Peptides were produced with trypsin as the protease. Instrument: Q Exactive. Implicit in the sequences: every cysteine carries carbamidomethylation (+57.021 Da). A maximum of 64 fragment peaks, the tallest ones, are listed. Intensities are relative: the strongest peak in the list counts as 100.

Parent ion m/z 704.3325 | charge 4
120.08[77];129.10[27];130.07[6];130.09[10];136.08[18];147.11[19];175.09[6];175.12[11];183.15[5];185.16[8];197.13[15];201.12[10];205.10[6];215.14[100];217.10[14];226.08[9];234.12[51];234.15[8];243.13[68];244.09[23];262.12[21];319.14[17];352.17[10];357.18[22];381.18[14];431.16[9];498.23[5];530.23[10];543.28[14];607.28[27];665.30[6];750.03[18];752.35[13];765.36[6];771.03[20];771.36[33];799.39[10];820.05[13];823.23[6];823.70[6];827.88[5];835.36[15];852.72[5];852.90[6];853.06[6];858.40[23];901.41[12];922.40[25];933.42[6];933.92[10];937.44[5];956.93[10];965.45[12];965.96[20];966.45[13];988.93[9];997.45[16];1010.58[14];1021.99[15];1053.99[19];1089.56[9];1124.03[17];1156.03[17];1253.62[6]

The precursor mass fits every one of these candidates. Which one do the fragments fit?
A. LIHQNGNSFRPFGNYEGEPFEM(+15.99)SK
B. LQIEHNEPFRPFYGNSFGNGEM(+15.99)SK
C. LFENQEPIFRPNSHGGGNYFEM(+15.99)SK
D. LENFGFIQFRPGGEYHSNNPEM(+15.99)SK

Answer D: LENFGFIQFRPGGEYHSNNPEM(+15.99)SK. Ion types: b and y; matched: 4 for A, 6 for B, 7 for C and 16 for D.

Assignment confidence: confident
Annotation: 147.11 (y1 +K) | 234.15 (y2 +S) | 381.18 (y3 +M(+15.99)) | 607.28 (y5 +PE) | 835.36 (y7 +NN) | 922.40 (y8 +S) | 530.23 (y9++ +H) | 933.42 (y16++) | 997.45 (y17++ +Q) | 665.30 (y17+++) | 1053.99 (y18++ +I) | 1156.03 (y20++ +GF) | 771.03 (y20+++) | 820.05 (y21+++ +F) | 243.13 (b2 +LE) | 357.18 (b3 +N) | 129.10 (y1-H2O) | 130.09 (y1-NH3) | 543.28 (y5-CH4SO) | 771.36 (y7-CH4SO) | 858.40 (y8-CH4SO) | 498.23 (y9-CH4SO++) | 965.45 (y17-CH4SO++) | 988.93 (y17-NH3++) | 1021.99 (y18-CH4SO++) | 1124.03 (y20-CH4SO++) | 215.14 (a2) | 205.10 (internal FG) | 226.08 (internal EN-H2O) | 234.12 (internal NF-CO) | 244.09 (internal EN) | 262.12 (internal NF) | 319.14 (internal NFG) | 352.17 (internal FGF) | 120.08 (imm. F) | 136.08 (imm. Y) | 933.92 (y16++ isotope) | 965.96 (y17-CH4SO++ isotope)